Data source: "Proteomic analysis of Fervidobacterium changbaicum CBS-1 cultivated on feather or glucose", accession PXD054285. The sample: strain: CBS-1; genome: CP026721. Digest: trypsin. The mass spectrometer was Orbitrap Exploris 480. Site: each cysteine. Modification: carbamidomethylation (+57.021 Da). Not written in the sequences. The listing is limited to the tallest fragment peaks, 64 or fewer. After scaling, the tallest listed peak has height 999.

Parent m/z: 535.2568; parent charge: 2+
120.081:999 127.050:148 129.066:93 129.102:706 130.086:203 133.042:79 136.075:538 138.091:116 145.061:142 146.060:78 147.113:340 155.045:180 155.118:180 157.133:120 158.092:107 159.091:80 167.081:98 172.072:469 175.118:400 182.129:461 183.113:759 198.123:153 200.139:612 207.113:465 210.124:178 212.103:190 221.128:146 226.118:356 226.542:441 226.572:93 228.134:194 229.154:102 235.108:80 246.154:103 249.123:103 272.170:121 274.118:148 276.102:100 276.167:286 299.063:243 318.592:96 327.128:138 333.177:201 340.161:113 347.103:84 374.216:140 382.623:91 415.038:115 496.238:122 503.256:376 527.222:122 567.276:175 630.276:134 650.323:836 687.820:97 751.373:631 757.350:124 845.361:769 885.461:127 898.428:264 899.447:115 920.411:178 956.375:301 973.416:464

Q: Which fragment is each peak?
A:
F immonium 120.08
y5 650.32
y6 751.37
b2 172.07
y1 175.12
y4 503.26
y7 898.43
b2-NH3 155.05
y3 374.22
y1-NH3 158.09
y2 246.15

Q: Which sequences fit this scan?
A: GNFTFEQAR
Posterior probability: 99%
Runners-up: none

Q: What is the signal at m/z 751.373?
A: What appears at m/z 751.373 is y6, namely the last 6 residues (TFEQAR), charge 1+.

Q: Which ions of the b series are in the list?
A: b2.

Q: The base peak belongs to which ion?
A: The peak at m/z 120.081 comes from F immonium, that is, the immonium ion of phenylalanine.